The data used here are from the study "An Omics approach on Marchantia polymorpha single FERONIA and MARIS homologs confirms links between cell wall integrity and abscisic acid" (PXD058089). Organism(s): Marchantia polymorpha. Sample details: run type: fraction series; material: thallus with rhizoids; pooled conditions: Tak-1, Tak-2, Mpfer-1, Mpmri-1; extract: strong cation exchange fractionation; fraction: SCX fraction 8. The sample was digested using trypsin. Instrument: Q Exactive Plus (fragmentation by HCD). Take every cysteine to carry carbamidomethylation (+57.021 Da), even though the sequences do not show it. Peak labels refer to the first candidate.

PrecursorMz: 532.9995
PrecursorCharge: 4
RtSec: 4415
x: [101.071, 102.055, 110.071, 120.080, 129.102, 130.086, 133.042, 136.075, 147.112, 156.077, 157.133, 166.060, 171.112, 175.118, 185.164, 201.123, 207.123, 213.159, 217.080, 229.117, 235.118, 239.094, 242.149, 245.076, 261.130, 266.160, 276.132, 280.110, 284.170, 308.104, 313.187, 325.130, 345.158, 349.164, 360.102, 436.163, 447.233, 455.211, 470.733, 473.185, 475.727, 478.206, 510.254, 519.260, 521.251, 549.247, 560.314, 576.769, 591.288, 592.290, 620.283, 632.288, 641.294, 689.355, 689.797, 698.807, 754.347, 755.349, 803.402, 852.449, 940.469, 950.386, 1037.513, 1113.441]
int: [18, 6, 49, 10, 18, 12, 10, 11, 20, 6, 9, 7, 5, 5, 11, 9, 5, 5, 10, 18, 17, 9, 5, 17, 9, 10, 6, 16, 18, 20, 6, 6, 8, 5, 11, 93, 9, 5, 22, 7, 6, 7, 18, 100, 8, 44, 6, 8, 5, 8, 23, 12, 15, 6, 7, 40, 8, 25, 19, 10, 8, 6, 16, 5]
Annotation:
| m/z | ion |
|---|---|
| 101.07 | Q immonium |
| 102.06 | E immonium |
| 110.07 | H immonium |
| 120.08 | F immonium |
| 129.10 | y1-H2O |
| 130.09 | y1-NH3 |
| 133.04 | a1 |
| 136.08 | Y immonium |
| 147.11 | y1 |
| 201.12 | int. LD-CO |
| 207.12 | int. PH-CO |
| 217.08 | int. DE-CO |
| 229.12 | int. LD |
| 235.12 | int. PH |
| 242.15 | int. QL |
| 245.08 | int. DE |
| 266.16 | y2-H2O |
| 276.13 | int. FQ |
| 280.11 | a2 |
| 284.17 | y2 |
| 308.10 | b2 |
| 313.19 | int. QLA |
| 360.10 | int. DED |
| 436.16 | b3 |
| 447.23 | y3 |
| 470.73 | y7 2+ |
| 473.19 | int. LDED |
| 478.21 | int. PHNE |
| 510.25 | y8-H2O 2+ |
| 519.26 | y8 2+ |
| 521.25 | a4 |
| 549.25 | b4 |
| 560.31 | y4 |
| 576.77 | y9 2+ |
| 591.29 | int. PHNEL |
| 592.29 | a5 |
| 620.28 | b5 |
| 632.29 | y10-H2O 2+ |
| 641.29 | y10 2+ |
| 689.36 | y5 |
| 689.80 | y11-H2O 2+ |
| 698.81 | y11 2+ |
| 754.35 | int. PHNELY |
| 755.35 | y12 2+ |
| 803.40 | y6 |
| 1037.51 | y8 |
Match: CFQLALDEDPHNELYHK (0.99)
Molecular formula: C94H137N25O30S; Theoretical neutral mass: 2127.9684 Da; Precursor mass error: +0.2 ppm; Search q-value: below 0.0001; Protein match: Mitochondrial import receptor subunit TOM20 (AXG93_154s1690, A0A176VL76); Position in protein: 110-126; Stretches of unproven order: C1-F2